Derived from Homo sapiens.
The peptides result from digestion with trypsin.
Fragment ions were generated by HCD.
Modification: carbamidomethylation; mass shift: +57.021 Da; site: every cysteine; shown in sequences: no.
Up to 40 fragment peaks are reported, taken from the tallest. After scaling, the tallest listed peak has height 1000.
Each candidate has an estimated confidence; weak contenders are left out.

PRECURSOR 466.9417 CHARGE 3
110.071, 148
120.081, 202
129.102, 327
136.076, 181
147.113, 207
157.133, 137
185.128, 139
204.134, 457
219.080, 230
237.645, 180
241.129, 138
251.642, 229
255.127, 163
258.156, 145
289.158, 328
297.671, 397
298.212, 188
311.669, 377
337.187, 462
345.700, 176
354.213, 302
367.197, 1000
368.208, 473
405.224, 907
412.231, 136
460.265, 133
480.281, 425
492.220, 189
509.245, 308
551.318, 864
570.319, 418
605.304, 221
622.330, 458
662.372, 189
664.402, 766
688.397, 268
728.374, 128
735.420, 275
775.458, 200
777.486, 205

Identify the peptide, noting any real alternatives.
KDHQLLLAIYGK
Confidence in the match: 99%
Other possibilities: -

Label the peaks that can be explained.
immonium H 110.07, y1-H2O 129.10, immonium Y 136.08, y1 147.11, internal-LA-CO 157.13, internal-LA 185.13, y2 204.13, b4++ 255.13, internal-LLA 298.21, b5++ 311.67, y3 367.20, b6++ 368.21, y4 480.28, b4-NH3 492.22, b4 509.25, y5 551.32, b5-NH3 605.30, b5 622.33, y6 664.40, b6 735.42, y7 777.49

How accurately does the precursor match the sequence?
By calculation the m/z is 466.9416, which means an error of +0.1 ppm.

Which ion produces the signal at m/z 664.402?
The m/z 664.402 peak is y6, meaning the last 6 residues (LAIYGK), charge 1+.

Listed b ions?
b4, b5 and b6.

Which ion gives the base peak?
The signal at m/z 367.197 is annotated y3: the last 3 residues (YGK), charge 1+.